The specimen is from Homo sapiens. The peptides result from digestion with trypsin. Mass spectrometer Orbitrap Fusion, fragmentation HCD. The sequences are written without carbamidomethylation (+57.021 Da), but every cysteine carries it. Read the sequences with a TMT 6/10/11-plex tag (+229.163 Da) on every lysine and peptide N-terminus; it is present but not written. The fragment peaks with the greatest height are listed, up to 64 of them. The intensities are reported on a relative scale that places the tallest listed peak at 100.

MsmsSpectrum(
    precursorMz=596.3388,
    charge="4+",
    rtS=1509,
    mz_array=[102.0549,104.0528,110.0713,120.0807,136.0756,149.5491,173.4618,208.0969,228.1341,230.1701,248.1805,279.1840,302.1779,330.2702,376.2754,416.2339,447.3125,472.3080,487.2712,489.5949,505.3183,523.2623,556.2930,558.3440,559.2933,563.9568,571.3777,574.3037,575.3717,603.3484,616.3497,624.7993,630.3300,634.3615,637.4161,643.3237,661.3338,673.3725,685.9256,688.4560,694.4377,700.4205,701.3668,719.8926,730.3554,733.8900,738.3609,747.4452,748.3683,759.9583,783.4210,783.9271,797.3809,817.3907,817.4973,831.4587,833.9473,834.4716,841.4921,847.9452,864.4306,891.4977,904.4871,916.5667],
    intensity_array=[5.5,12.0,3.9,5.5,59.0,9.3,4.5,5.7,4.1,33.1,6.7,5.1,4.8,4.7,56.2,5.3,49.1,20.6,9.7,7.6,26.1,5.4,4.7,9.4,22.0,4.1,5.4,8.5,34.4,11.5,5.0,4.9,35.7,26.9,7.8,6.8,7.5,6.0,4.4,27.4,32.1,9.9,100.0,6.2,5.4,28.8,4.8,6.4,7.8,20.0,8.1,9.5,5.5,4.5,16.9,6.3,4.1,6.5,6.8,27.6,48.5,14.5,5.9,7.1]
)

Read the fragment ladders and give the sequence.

Given a precursor m/z of 596.3388 and a charge of 4+, the neutral mass equals 2381.326 Da.

y series | from C-terminus | start H2O + H+ (19.018):
y1 376.2754: +357.2576 = K(+229.16)
y2 447.3125: +71.0371 = A
y3 575.3717: +128.0592 = Q
y4 688.4560: +113.0843 = L/I
y5 817.4973: +129.0413 = E
y6 916.5667: +99.0694 = V
What remains between the final y ion and the whole peptide (MH+)? 1465.77 = a stretch that the mass alone does not identify

b ladder (N-terminus first), start = proton (1.007):
b? 559.2933: +558.2860 = a stretch that the mass alone does not identify
b? 630.3300: +71.0367 = A
b? 701.3668: +71.0368 = A
b? 864.4306: +163.0638 = Y

Joining the ladders at b 864.4306 and y 916.5667: 602.34 = a stretch that the mass alone does not identify

Reading, N- to C-terminus: [gap 558.2860]AAY[gap 602.34]VELQAK (unresolved stretches are given as masses). L stands for leucine or isoleucine, which have the same mass.

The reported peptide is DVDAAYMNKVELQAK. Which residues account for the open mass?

[TMT6plex]-DVD weighs 558.285, for the gap of 558.2860.
MNK[TMT6plex] weighs 602.341, for the gap of 602.34.
The peptide's calculated mass is 2381.323 Da.

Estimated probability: 99%
Fragment ions:
102.05,immonium E
104.05,immonium M
136.08,immonium Y
230.17,whole tag
376.28,y1
447.31,y2
472.31,int. NK
558.34,y3-NH3
559.29,b3
571.38,int. NKV
575.37,y3
603.35,int. MNK
630.33,b4
637.42,y7^2
673.37,a5
685.93,y8-NH3^2
688.46,y4
694.44,y8^2
700.42,int. NKVE
701.37,b5
733.89,b9^2
759.96,y9^2
783.42,b10^2
783.93,b10^2 iso1
817.50,y5
841.49,y10^2
847.95,b11^2
864.43,b6
904.49,b12^2
916.57,y6